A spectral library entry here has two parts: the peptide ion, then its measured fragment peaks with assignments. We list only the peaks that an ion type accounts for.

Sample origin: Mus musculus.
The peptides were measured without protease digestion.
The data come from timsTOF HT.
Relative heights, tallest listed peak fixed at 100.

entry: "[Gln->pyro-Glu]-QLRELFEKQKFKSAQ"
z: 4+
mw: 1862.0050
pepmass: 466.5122
mz: [346.195, 381.229, 385.258, 433.238, 482.275, 510.267, 547.312, 572.984, 573.323, 578.320, 578.820, 580.312, 623.350, 642.357, 706.895, 770.942, 771.426, 867.982, 899.464]
rel: [18, 20, 15, 20, 57, 86, 16, 19, 24, 23, 25, 36, 100, 21, 20, 31, 30, 20, 38]
label: ["y6-17^2+", "b3", "KQK internal", "y4", "a4", "b4", "y9^2+", "b14^3+", "b14^3+ isotope", "b9^2+", "b9^2+ isotope", "y5", "b5", "b10^2+", "b11-18^2+", "b12-18^2+", "b12-17^2+", "y14-17^2+", "b7"]
Assignment confidence: almost certain

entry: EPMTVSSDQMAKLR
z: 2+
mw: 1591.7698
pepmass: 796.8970
mz: [330.147, 340.134, 441.182, 459.190, 487.343, 540.250, 558.257, 618.326, 618.375, 627.277, 675.337, 683.841, 723.858, 732.372, 746.440, 787.890, 788.391, 847.344, 861.463, 931.462, 948.500, 957.402, 1035.524, 1134.594, 1177.500, 1235.642, 1366.686]
rel: [7, 5, 10, 3, 3, 4, 15, 5, 18, 2, 4, 8, 4, 13, 13, 50, 100, 7, 8, 3, 10, 4, 59, 13, 4, 3, 3]
label: ["a3", "b3-18", "b4-18", "b4", "y4", "b5-18", "b5", "y11^2+", "y5", "b6-18", "y12-17^2+", "y12^2+", "y13-17^2+", "y13^2+", "y6", "p-18^2+", "p-17^2+", "b8", "y7", "y8-17", "y8", "b9-18", "y9", "y10", "b11", "y11", "y12"]
Assignment confidence: almost certain

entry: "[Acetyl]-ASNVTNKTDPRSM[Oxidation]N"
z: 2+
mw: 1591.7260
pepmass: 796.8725
mz: [315.129, 497.239, 556.286, 620.284, 639.810, 657.320, 735.308, 739.367, 740.348, 764.873, 787.874, 788.367, 836.363, 840.413, 964.453, 973.462, 1078.497, 1179.554]
rel: [17, 5, 8, 100, 11, 6, 5, 5, 3, 33, 20, 36, 8, 6, 8, 72, 5, 6]
label: ["b3", "b5-18", "y5-64", "y5", "y11^2+", "b12^2+", "y6", "b7-18", "y13^2+", "p-64^2+", "p-18^2+", "p-17^2+", "y7", "b8-18", "y8", "b9", "y9", "y10"]
Assignment confidence: almost certain